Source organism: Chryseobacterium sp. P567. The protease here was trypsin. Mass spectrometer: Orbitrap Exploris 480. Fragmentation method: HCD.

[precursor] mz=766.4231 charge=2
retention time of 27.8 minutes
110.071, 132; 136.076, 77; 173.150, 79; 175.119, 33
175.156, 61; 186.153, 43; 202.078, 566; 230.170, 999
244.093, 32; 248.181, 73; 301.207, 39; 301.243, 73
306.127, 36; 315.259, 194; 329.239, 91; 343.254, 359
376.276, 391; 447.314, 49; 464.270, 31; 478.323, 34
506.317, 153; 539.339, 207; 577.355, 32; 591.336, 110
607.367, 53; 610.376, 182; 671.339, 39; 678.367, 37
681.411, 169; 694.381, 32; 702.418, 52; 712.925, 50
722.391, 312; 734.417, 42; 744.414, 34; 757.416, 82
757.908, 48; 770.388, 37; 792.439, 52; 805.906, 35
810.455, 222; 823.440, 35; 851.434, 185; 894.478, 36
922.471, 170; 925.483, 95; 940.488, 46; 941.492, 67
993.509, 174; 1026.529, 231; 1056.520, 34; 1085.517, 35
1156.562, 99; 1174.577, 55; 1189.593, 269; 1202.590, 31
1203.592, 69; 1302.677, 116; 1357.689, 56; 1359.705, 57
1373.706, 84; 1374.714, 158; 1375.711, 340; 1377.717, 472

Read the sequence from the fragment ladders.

Precursor at m/z 766.4231 and 2+, hence neutral mass 1530.832 Da.

y ions, from the C-terminus, starting at water plus a proton (19.018):
y1 376.276: +357.258 = K(+229.16)
y2 539.339: +163.063 = Y
y3 610.376: +71.037 = A
y4 681.411: +71.035 = A
y5 810.455: +129.044 = E
y6 925.483: +115.028 = D
y7 1026.529: +101.046 = T
y8 1189.593: +163.064 = Y
Delta mass, final y ion to intact peptide (MH+): 342.25 = L/I with the terminal +229.16

b ladder (N-terminus first), start = proton (1.007):
b1 343.254: +342.247 = L/I with the terminal +229.16
b2 506.317: +163.063 = Y
b3 607.367: +101.050 = T
b4 722.391: +115.024 = D
b5 851.434: +129.043 = E
b6 922.471: +71.037 = A
b7 993.509: +71.038 = A
b8 1156.562: +163.053 = Y
MH+ less water exceeds the last b ion by 357.27, corresponding to K(+229.16)

[+229.1629]-LYTDEAAYK[+229.1629], calculated mass 1530.834 Da, is the peptide that was matched. Telling L from I takes more than these masses.

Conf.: 99%
Annotated peaks: 136.076 = immonium Y, 230.170 = cleaved tag, 315.259 = a1, 343.254 = b1, 376.276 = y1, 478.323 = a2, 506.317 = b2, 539.339 = y2, 607.367 = b3, 610.376 = y3, 681.411 = y4, 722.391 = b4, 757.416 = prec-H2O++, 757.908 = prec-NH3++, 792.439 = y5-H2O, 810.455 = y5, 823.440 = a5, 851.434 = b5, 894.478 = a6, 922.471 = b6, 925.483 = y6, 993.509 = b7, 1026.529 = y7, 1156.562 = b8, 1189.593 = y8